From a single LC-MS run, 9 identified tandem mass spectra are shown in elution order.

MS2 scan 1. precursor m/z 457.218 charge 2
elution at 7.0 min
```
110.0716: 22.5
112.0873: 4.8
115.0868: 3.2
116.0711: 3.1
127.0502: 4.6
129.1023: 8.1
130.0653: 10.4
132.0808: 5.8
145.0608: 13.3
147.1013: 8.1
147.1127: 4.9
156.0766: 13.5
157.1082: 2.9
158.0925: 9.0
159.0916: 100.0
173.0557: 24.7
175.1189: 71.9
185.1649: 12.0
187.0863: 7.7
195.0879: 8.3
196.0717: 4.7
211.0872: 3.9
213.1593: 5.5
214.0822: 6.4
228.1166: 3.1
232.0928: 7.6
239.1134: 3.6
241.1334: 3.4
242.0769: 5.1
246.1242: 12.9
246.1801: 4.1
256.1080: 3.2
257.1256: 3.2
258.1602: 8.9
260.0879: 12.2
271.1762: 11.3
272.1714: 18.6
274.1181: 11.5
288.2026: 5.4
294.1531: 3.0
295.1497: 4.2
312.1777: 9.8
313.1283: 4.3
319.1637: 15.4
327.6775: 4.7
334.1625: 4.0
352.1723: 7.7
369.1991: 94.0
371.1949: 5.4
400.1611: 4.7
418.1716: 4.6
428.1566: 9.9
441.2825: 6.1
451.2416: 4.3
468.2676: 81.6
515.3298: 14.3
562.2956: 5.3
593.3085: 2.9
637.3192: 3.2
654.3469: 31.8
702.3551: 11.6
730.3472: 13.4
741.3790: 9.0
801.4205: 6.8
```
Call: DGSWVGHR (99%)
Bond coverage: 6 of 7 | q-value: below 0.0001 | Measured neutral mass: 912.421 Da
Annotation: Imm-W (159.0916); y3 (369.1991); y4 (468.2676); y1 (175.1189); y5 (654.3469); b2 (173.0557); Imm-H (110.0716); y5-17^2 (319.1637); a2 (145.0608); internal SW-28 (246.1242); b3 (260.0879); internal SW (274.1181); b4-18 (428.1566); y2 (312.1777); y6 (741.3790); y1-17 (158.0925); internal GH (195.0879); y3-17 (352.1723); a3 (232.0928); y6^2 (371.1949); b3-18 (242.0769); Imm-R-17 (112.0873); y5^2 (327.6775); y4-17 (451.2416); y2-17 (295.1497); y5-17 (637.3192); internal SW-18 (256.1080); y1-18 (157.1082)

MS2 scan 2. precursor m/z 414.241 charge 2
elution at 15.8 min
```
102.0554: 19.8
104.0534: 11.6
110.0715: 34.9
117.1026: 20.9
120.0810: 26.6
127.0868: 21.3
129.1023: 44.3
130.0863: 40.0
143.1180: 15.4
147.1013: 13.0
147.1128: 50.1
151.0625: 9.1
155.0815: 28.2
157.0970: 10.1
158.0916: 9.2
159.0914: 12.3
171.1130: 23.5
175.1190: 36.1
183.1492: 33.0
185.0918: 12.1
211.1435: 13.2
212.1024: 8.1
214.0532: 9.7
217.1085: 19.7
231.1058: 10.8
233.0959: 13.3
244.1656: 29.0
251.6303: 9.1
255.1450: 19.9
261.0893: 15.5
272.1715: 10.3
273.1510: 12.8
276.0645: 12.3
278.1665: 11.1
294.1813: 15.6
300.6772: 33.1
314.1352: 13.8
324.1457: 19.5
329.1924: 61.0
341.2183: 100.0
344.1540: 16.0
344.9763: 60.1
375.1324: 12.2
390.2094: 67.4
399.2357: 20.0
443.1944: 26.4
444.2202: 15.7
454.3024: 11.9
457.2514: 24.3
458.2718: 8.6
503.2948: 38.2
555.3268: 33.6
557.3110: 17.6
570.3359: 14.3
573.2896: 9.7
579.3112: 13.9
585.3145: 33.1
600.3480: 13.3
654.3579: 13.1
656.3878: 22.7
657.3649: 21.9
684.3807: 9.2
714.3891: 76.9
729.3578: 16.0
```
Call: LGGPLGSAR (99%)
Bond coverage: 6 of 8 | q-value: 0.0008 | Measured neutral mass: 826.467 Da
Annotation: y8 (714.3891); y4 (390.2094); y5 (503.2948); y1 (175.1190); y6^2 (300.6772); b2 (171.1130); y7 (657.3649); a2 (143.1180); y6 (600.3480); y1-17 (158.0916); internal GGP (212.1024)

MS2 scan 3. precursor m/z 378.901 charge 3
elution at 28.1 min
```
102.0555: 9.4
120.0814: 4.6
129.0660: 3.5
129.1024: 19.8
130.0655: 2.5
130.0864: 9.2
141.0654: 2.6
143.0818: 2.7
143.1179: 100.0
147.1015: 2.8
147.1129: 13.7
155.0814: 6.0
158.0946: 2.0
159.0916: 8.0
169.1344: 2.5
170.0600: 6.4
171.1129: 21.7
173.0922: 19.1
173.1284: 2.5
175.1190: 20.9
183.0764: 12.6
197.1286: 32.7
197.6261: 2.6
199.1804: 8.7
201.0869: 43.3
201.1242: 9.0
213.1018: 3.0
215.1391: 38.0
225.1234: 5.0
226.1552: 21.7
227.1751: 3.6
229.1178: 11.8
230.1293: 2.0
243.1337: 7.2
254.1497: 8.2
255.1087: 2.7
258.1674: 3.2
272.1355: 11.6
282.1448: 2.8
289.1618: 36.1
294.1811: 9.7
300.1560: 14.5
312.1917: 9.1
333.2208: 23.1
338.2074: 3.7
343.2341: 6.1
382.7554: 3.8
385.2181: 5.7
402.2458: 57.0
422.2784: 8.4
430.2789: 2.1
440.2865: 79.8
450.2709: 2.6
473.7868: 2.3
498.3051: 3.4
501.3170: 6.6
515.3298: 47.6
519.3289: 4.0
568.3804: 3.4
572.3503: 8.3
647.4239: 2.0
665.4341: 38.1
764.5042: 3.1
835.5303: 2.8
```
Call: AVEAVPKPPVK (99%)
Bond coverage: 8 of 10 | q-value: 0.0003 | Measured neutral mass: 1133.681 Da
Annotation: a2 (143.1179); y4 (440.2865); y6 (665.4341); y6^2 (333.2208); b2 (171.1129); y1-18 (129.1024); b3 (300.1560); y1 (147.1129); internal PPV (294.1811); Imm-E (102.0555); y1-17 (130.0864); y4-18 (422.2784); y3 (343.2341); internal PKPPV (519.3289); y7^2 (382.7554); y5 (568.3804); y7 (764.5042); b3-18 (282.1448); y9-18^2 (473.7868)

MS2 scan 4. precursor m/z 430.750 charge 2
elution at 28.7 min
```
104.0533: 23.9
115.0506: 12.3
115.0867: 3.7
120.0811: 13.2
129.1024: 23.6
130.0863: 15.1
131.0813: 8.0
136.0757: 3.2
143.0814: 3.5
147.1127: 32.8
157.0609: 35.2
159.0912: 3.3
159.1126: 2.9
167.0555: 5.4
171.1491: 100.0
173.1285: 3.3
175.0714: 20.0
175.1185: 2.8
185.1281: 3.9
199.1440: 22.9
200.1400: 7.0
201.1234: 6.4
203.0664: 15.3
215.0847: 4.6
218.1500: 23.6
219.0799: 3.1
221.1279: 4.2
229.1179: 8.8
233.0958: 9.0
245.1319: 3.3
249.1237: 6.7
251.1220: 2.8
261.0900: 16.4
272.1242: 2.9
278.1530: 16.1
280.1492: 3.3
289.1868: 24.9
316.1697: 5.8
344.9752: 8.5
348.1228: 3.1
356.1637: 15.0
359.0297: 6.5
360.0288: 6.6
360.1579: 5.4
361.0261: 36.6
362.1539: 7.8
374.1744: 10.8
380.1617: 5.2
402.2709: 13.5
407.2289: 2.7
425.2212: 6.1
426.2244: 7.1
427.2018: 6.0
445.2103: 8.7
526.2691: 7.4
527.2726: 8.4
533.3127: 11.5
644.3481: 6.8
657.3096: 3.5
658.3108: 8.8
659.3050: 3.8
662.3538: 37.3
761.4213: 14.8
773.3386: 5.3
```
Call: VVEMLAAK (99%)
Bond coverage: 7 of 7 | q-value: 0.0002 | Measured neutral mass: 859.485 Da
Annotation: a2 (171.1491); y6 (662.3538); y1 (147.1127); y3 (289.1868); Imm-M (104.0533); y1-18 (129.1024); y2 (218.1500); b2 (199.1440); internal EM (261.0900); y1-17 (130.0863); internal EML-18 (356.1637); y7 (761.4213); y4 (402.2709); y5 (533.3127); internal EML (374.1744); internal EM-28 (233.0958); internal VE (229.1179); internal EMLA (445.2103); y2-18 (200.1400); y6-18 (644.3481); y2-17 (201.1234); internal MLA (316.1697); internal VEM (360.1579); internal LA (185.1281); internal AA-28 (115.0867); internal AA (143.0814); internal ML (245.1319)

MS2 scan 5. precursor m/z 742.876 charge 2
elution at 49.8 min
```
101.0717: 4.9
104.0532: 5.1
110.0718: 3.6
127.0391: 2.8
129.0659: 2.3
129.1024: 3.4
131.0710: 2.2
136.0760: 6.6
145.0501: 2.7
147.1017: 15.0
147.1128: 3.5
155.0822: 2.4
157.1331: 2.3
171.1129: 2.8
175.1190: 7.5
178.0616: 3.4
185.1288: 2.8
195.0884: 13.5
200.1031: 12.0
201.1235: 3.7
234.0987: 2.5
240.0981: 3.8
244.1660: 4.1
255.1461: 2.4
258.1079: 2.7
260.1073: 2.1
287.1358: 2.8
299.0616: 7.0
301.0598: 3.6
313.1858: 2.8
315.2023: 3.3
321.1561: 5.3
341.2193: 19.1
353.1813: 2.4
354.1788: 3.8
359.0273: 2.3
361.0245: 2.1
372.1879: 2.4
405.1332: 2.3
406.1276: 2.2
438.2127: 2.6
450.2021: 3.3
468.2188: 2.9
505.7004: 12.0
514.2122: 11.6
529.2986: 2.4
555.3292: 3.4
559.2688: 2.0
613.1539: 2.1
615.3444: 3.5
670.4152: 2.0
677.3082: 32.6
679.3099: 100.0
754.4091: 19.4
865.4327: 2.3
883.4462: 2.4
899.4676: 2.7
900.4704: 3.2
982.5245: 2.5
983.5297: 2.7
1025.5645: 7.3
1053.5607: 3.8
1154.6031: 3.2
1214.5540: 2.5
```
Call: GAAMTAVEPPTGSPAK (99%)
Bond coverage: 9 of 15 | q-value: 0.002 | Measured neutral mass: 1483.737 Da
Annotation: y8 (754.4091); b3 (200.1031); Imm-M (104.0532); a2 (101.0717); y11 (1053.5607); y2-17 (201.1235); y1 (147.1128); y1-18 (129.1024); y3 (315.2023); y12 (1154.6031); y10 M+1 (983.5297); y10 (982.5245); y9 (883.4462); b2 (129.0659)

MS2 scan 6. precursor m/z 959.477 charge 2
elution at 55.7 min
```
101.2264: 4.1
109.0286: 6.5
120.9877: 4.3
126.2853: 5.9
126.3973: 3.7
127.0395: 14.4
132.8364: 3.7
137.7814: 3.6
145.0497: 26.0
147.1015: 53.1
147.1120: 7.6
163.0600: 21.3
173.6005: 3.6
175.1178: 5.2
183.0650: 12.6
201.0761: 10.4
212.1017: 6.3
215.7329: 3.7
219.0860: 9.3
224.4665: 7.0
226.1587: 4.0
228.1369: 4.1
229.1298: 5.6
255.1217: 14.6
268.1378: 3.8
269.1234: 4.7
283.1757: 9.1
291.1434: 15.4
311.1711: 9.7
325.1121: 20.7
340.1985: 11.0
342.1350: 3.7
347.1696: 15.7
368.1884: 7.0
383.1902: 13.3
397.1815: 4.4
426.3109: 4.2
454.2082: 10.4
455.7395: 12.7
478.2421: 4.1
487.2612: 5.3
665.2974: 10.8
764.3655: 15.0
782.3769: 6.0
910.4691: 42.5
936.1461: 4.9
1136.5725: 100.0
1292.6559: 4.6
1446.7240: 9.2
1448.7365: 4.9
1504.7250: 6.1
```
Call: SAGAGAGPGGVPEPPASAGPASR (90%)
Bond coverage: 6 of 22 | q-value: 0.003 | Measured neutral mass: 1916.939 Da
Annotation: y12 (1136.5725); y10 (910.4691); b11-18 (764.3655); internal GVPE (383.1902); b10-18 (665.2974); b7-18 (454.2082); internal PGGV (311.1711); y16 (1446.7240); internal GPG (212.1017); b11 (782.3769); y5 (487.2612); y1 (175.1178); b4-18 (269.1234); y14 (1292.6559); b6-18 (397.1815)

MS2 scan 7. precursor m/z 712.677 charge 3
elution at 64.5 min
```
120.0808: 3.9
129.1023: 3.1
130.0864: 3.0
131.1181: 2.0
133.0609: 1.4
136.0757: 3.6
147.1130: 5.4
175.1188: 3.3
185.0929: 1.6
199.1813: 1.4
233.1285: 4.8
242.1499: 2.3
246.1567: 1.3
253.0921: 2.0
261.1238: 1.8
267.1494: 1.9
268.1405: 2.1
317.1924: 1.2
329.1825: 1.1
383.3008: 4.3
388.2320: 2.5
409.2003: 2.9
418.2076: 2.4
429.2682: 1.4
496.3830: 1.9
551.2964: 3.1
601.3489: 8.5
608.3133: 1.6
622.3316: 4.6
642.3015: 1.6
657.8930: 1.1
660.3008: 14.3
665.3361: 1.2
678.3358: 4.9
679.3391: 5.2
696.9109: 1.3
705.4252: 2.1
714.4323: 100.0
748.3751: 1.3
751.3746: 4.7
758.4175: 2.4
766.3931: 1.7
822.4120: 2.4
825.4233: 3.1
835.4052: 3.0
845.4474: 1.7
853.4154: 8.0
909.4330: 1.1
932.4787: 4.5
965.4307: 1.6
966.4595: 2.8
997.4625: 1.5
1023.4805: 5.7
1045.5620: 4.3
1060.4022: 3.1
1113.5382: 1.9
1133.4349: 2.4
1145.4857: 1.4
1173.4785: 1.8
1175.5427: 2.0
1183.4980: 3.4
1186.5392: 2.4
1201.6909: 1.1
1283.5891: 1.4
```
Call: [-17.0265]-QRPATAGTSPYGGSAEAYAAAR (99%)
Bond coverage: 17 of 21 | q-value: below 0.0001 | Measured neutral mass: 2135.009 Da
Annotation: b9 (853.4154); y11 (1023.4805); y7 (751.3746); y6 (622.3316); Imm-Y (136.0757); y1 (175.1188); a9 (825.4233); y5 (551.2964); b9-18 (835.4052); y10 (966.4595); y4 (388.2320); y8 (822.4120); y12 (1186.5392); b9-18^2 (418.2076); b2 (268.1405); b11 (1113.5382); b8 (766.3931); b6 (608.3133); y13^2 (642.3015); y13 (1283.5891); b8-18 (748.3751); y2 (246.1567); y3 (317.1924); b7 (665.3361); y9 (909.4330)

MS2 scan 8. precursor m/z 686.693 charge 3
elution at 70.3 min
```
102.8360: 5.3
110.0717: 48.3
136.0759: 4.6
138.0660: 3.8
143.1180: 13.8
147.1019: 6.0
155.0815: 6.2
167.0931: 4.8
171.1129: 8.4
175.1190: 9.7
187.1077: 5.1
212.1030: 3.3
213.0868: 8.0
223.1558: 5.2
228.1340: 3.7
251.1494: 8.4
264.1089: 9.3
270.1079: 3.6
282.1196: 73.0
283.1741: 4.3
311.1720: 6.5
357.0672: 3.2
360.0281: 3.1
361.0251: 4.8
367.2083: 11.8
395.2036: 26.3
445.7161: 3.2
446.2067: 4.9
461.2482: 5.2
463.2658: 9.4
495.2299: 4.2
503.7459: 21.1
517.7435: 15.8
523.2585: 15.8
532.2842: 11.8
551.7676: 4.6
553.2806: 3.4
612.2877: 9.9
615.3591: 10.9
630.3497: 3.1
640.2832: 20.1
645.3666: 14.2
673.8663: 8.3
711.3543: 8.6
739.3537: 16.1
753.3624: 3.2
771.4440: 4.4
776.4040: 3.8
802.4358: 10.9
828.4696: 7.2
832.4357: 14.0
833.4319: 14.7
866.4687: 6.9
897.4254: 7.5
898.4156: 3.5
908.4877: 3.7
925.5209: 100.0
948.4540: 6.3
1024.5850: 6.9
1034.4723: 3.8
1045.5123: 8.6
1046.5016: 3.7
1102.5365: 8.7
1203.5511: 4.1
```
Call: SGHLPGYQGHVPGGVGAIAQR (99%)
Bond coverage: 10 of 20 | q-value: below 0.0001 | Measured neutral mass: 2057.057 Da
Annotation: y10 (925.5209); b3 (282.1196); Imm-H (110.0717); b4 (395.2036); internal PGYQGH (640.2832); b10^2 (517.7435); y17^2 (832.4357); a4 (367.2083); y6 (615.3591); y1 (175.1190); y10^2 (463.2658); b3-18 (264.1089); internal HL (251.1494); y14^2 (673.8663); b9 (897.4254); y9 (828.4696); y11 (1024.5850); internal VPGG (311.1720); internal PG (155.0815); internal HL-28 (223.1558); internal PGYQ (446.2067); Imm-Y (136.0759); y8 (771.4440); b10 (1034.4723); internal VGA (228.1340); y10-17 (908.4877); internal PGG (212.1030)

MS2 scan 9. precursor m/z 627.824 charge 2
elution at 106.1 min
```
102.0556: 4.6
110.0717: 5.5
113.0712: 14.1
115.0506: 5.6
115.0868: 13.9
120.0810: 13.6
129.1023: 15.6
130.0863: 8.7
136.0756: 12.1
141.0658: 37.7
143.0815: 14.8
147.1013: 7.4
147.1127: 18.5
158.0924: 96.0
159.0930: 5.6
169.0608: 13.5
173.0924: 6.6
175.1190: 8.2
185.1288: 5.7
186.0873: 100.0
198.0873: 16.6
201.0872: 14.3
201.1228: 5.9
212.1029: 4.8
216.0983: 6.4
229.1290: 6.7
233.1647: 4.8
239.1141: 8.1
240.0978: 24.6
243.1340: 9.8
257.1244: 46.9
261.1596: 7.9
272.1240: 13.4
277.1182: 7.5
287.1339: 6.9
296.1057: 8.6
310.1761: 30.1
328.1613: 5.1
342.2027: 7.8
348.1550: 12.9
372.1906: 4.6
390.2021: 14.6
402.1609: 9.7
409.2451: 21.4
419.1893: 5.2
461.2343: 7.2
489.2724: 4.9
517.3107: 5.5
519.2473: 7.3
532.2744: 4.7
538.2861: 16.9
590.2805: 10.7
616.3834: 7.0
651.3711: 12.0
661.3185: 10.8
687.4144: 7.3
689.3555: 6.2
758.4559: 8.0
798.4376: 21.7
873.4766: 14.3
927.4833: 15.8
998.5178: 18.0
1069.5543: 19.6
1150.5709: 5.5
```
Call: NAAAEFLEVYK (99%)
Bond coverage: 9 of 10 | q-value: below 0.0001 | Measured neutral mass: 1253.633 Da
Annotation: b2 (186.0873); a2 (158.0924); b3 (257.1244); y2 (310.1761); b3-17 (240.0978); y6 (798.4376); y3 (409.2451); y9 (1069.5543); y1 (147.1127); y8 (998.5178); y4 (538.2861); y7 (927.4833); y1-18 (129.1023); internal AA (143.0815); internal EFL (390.2021); internal AE (201.0872); internal AA-28 (115.0868); Imm-F (120.0810); b2-17 (169.0608); internal AAE (272.1240); internal AEF (348.1550); Imm-Y (136.0756); y5 (651.3711); internal LE (243.1340); y1-17 (130.0863); b3-18 (239.1141); internal FL (261.1596); internal LEV (342.2027); internal EF (277.1182); internal EFLE (519.2473); a3 (229.1290); internal AE-28 (173.0924); internal AAEF (419.1893); b4 (328.1613); internal FLEV (489.2724); internal FL-28 (233.1647); internal EFL-18 (372.1906); Imm-E (102.0556)

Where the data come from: The origin of the sample is Chlamydomonas reinhardtii. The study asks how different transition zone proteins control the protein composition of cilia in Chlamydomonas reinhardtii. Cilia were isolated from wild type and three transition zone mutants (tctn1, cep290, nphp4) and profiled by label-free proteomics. Experimental condition: strain: 21gr (CC-1690, mt+); genotype: wild type; material: cilia. Peptides were generated by digestion with trypsin. Which instrument and fragmentation? Q Exactive HF and HCD.